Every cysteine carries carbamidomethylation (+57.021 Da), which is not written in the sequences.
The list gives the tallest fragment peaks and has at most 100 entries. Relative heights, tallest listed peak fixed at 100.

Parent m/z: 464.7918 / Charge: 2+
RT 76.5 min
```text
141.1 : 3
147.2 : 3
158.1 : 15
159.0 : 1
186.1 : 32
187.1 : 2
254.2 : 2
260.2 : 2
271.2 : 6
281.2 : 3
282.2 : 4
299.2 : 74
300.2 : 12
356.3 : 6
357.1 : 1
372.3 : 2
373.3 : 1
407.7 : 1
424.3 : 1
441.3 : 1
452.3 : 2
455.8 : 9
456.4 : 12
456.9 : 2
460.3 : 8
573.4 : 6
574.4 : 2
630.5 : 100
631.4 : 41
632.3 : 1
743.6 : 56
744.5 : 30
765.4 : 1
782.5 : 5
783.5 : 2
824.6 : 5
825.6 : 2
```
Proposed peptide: NAIGISLIK
Est. probability: 0.99
Modifications: none
Mass error: -6.7 ppm
Share of listed intensity explained: 87%
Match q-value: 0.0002
Protein's organism: Prymnesium parvum
Explained peaks:
  147.2 y_1
  158.1 a_2
  186.1 b_2
  260.2 y_2
  271.2 a_3
  281.2 b_3-H2O
  282.2 b_3-NH3
  299.2 b_3
  455.8 precursor-H2O 2+
  460.3 y_4
  573.4 y_5
  574.4 y_5 13C
  630.5 y_6
  631.4 y_6 13C
  743.6 y_7
  744.5 y_7 13C
  782.5 b_8
  783.5 b_8 13C

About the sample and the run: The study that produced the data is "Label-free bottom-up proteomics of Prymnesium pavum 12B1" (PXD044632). The sample was prepared from Prymnesium parvum. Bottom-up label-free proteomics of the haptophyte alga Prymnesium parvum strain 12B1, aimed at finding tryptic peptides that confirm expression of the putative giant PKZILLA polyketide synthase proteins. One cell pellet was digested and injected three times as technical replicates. The digest was prepared with trypsin. How were the spectra acquired? On Orbitrap Fusion, using CID. MS2 resolution: low (0.5 m/z tolerance).